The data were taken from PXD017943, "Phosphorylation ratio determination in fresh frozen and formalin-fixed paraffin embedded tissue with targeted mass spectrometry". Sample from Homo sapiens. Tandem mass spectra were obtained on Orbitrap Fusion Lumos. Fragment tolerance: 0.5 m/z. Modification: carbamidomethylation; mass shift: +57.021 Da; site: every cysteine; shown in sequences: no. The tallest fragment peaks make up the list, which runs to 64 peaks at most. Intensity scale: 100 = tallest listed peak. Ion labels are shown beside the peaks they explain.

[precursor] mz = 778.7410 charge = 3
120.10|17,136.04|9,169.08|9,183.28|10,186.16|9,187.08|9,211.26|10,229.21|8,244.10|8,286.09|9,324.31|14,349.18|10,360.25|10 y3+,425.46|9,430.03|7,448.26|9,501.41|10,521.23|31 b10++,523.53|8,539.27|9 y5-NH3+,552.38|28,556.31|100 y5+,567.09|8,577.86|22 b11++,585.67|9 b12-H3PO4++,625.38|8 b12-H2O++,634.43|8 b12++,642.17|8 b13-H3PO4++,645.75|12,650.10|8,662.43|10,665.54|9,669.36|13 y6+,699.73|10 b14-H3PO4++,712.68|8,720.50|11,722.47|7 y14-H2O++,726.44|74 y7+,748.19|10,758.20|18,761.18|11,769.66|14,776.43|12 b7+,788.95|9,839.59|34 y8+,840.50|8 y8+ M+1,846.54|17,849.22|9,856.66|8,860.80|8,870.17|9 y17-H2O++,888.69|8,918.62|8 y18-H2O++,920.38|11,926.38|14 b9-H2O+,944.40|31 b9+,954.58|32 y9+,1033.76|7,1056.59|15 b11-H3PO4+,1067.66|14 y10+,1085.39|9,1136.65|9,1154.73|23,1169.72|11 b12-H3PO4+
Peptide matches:
#1 T(ph)PDSPPTPAPLLLDLGIPVGQR | 55%
#2 TPDS(ph)PPTPAPLLLDLGIPVGQR | 25%
#3 TPDSPPT(ph)PAPLLLDLGIPVGQR | 20%
The fragments leave the site open.
Observed mass: 2333.201 Da